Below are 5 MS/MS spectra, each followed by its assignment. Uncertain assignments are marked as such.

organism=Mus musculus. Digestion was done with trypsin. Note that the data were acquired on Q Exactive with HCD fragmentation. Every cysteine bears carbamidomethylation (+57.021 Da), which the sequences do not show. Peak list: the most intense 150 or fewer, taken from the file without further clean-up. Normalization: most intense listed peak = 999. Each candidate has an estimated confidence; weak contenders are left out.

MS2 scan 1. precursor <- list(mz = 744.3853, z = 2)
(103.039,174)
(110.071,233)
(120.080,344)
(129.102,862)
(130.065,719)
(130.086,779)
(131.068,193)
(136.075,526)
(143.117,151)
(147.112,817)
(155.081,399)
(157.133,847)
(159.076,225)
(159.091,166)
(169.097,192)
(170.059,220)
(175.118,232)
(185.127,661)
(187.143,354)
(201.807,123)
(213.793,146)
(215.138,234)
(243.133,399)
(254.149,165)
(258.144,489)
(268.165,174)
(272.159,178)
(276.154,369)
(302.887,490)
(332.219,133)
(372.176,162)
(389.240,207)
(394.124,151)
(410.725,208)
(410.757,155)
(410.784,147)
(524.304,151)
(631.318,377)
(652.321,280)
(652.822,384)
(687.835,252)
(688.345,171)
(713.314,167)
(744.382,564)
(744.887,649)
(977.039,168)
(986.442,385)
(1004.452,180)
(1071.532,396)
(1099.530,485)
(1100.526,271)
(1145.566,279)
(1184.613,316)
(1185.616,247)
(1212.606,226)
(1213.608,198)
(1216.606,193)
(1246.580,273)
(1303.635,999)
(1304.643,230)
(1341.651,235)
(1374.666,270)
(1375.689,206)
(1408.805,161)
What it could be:
#1 LASADIETYLLEK plus a sodium ion in place of a proton (+21.982 Da), site not determined [0.90]
Fragment annotation: y1-H2O at 129.102, y1-NH3 at 130.086, immonium Y at 136.075, y1 at 147.112, a2 at 157.133, internal AS at 159.076, b2 at 185.127, internal IE-CO at 215.138, internal IE at 243.133, b3-H2O at 254.149, y2-H2O at 258.144, b3 at 272.159, y2 at 276.154, y3 at 389.240, y11 2+ at 652.321, y11 2+ 13C at 652.822, y12 2+ at 687.835, precursor 2+ at 744.382, precursor 2+ 13C at 744.887, b9 at 986.442, a10 at 1071.532, b10 at 1099.530, b10 13C at 1100.526, y9 at 1145.566, a11 at 1184.613, a11 13C at 1185.616, b11 at 1212.606, b11 13C at 1213.608, y10 at 1216.606, y11 at 1303.635, y11 13C at 1304.643, b12 at 1341.651, y12 at 1374.666

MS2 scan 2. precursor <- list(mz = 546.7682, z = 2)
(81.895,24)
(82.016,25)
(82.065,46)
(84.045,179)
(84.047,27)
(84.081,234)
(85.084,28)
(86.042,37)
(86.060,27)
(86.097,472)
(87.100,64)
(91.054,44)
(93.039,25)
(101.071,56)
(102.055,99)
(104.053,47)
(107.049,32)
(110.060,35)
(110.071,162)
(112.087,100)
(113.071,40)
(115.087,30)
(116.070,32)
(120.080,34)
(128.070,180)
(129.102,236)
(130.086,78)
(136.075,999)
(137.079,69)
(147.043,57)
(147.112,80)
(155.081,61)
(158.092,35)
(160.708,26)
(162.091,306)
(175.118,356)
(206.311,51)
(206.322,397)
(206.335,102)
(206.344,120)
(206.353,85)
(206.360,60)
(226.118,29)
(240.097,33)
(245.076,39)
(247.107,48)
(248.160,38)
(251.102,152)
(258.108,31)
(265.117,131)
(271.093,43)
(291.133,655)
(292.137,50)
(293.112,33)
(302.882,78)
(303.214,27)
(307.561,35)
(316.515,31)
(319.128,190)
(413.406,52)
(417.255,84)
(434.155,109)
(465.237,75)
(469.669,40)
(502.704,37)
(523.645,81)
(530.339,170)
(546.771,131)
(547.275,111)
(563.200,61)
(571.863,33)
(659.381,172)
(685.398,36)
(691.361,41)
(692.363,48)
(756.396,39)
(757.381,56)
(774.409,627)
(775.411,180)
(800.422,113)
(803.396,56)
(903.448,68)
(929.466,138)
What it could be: no confident match

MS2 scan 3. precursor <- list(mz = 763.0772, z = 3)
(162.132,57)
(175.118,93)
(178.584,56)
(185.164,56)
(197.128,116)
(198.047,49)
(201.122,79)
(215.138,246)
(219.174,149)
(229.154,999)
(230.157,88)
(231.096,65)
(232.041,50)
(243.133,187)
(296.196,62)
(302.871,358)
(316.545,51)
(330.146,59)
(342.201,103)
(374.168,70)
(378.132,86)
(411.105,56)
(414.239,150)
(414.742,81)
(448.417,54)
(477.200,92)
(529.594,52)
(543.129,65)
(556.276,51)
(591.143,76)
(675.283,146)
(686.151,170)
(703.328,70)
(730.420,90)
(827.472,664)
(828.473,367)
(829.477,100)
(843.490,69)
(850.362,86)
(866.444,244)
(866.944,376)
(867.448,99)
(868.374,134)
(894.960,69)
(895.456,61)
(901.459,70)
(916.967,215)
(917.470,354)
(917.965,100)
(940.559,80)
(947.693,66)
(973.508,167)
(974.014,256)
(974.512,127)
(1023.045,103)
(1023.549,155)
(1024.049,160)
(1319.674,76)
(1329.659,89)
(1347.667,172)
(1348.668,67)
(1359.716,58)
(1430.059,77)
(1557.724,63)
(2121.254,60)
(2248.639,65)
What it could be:
#1 ELVITPEVDLSEIPGAQISVR with a sodium ion in place of a proton (+21.982 Da); the site is not settled [0.40]
Fragment annotation: y1 at 175.118, a2 at 215.138, b2 at 243.133, b3 at 342.201, y8 2+ at 414.239, y8 2+ 13C at 414.742, y7 at 730.420, y8 at 827.472, y8 13C at 828.473, y8 13C2 at 829.477, y16 2+ at 866.444, y16 2+ 13C at 866.944, y16 2+ 13C2 at 867.448, y17 2+ at 916.967, y17 2+ 13C at 917.470, y17 2+ 13C2 at 917.965, y9 at 940.559, y18 2+ at 973.508, y18 2+ 13C at 974.014, y18 2+ 13C2 at 974.512, y19 2+ at 1023.045, y19 2+ 13C at 1023.549, y19 2+ 13C2 at 1024.049, a12 at 1319.674, b12-H2O at 1329.659, b12 at 1347.667, b12 13C at 1348.668

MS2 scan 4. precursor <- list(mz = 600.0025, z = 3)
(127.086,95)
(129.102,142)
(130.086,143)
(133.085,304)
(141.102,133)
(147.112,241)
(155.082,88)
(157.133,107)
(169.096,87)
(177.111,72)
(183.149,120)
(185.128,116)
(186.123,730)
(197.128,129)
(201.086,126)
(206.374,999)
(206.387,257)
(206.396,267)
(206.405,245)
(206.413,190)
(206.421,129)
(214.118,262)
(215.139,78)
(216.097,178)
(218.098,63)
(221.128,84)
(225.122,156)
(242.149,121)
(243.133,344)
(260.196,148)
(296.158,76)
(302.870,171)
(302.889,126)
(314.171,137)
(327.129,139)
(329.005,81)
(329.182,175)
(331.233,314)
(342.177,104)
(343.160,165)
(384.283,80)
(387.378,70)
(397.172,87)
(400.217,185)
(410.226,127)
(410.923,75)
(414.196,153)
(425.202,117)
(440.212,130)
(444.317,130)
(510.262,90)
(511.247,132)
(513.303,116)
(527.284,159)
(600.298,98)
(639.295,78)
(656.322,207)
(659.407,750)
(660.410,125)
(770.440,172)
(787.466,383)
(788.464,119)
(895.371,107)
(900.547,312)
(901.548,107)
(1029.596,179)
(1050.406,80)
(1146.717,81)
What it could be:
#1 NVQ(+0.98)ALEIELQSQLALK [0.95]
Error: -1.5 ppm | Backbone bonds with an ion: 13 of 15 | Protein's organism: Homo sapiens
Fragment annotation: y1-H2O at 129.102, y1-NH3 at 130.086, y1 at 147.112, internal AL-CO at 157.133, internal AL at 185.128, a2 at 186.123, internal Q(+0.98)A at 201.086, b2 at 214.118, internal LE-CO at 215.139, internal QS at 216.097, internal LE-H2O at 225.122, internal LQ at 242.149, internal LE at 243.133, y2 at 260.196, internal Q(+0.98)AL at 314.171, internal LQS at 329.182, y3 at 331.233, b3 at 343.160, b4-NH3 at 397.172, internal SQLA at 400.217, b4 at 414.196, y4 at 444.317, b5 at 527.284, b6-NH3 at 639.295, b6 at 656.322, y6 at 659.407, y6 13C at 660.410, y7-NH3 at 770.440, y7 at 787.466, y7 13C at 788.464, y8 at 900.547, y8 13C at 901.548, y9 at 1029.596

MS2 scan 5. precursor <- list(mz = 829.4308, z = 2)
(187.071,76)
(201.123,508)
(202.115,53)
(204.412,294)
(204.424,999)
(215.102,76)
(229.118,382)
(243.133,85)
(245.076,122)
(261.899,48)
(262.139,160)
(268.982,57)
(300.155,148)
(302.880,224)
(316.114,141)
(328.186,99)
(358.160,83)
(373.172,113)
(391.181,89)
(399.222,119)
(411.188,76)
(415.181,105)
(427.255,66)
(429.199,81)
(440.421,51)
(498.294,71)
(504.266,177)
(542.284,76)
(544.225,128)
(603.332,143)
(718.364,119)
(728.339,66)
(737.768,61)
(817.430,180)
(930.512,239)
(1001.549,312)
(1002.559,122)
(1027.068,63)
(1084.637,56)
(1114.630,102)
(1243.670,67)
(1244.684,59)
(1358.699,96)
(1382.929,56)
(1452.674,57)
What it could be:
#1 (+27.99)-SLADELALVDVLEDK [0.85]
Error: +0.8 ppm | Backbone bonds with an ion: 12 of 14 | Protein's organism: Mus musculus
Fragment annotation: internal AD at 187.071, a2 at 201.123, internal VD at 215.102, b2 at 229.118, internal EL at 243.133, internal DE at 245.076, y2 at 262.139, b3 at 300.155, internal ADE at 316.114, internal LVD at 328.186, internal DEL at 358.160, y3-H2O at 373.172, y3 at 391.181, internal ALVD at 399.222, b4 at 415.181, internal ELAL at 427.255, internal LADE at 429.199, y4 at 504.266, b5 at 544.225, y5 at 603.332, y6 at 718.364, b7 at 728.339, y7 at 817.430, y8 at 930.512, y9 at 1001.549, y9 13C at 1002.559, y10 at 1114.630, y11 at 1243.670, y11 13C at 1244.684, y12 at 1358.699